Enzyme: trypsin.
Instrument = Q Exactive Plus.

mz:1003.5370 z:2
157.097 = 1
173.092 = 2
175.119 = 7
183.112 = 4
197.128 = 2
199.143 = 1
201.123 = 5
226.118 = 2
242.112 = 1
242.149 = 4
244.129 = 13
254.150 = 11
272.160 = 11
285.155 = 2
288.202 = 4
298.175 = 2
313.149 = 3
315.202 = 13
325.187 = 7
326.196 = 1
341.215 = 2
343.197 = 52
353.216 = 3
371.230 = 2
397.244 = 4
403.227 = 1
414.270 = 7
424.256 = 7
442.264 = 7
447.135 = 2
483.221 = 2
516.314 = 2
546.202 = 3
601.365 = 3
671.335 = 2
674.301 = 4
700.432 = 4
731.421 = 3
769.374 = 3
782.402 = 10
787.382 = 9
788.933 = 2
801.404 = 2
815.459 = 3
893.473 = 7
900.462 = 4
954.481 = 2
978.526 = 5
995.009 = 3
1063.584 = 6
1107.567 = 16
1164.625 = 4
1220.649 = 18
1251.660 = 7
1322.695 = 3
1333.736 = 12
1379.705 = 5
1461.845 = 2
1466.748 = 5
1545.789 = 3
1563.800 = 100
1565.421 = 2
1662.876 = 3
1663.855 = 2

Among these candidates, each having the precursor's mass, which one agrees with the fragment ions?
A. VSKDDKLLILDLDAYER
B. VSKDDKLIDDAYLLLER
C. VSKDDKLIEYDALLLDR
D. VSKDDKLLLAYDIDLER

Choose C, VSKDDKLIEYDALLLDR. Totals of matched b and y ions: 8 for A, 8 for B, 12 for C and 8 for D.

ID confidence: good, 90%
Identified fragments:
175.119 → y1
298.175 → b3-NH3
315.202 → b3
403.227 → y3
516.314 → y4
700.432 → y6
731.421 → y12++
788.933 → y13++
815.459 → y7
978.526 → y8
1107.567 → y9
1220.649 → y10
1333.736 → y11
Probably co-isolated: VTAAVPSGASTGIYEALELR [z=2] - b2 201.123, b3 272.160, y2 288.202, b4 343.197, b5 442.264, y5 601.365, y7 893.473, y9 1063.584, y10 1164.625, y11 1251.660, y12 1322.695, y14 1466.748, y15 1563.800, y16 1662.876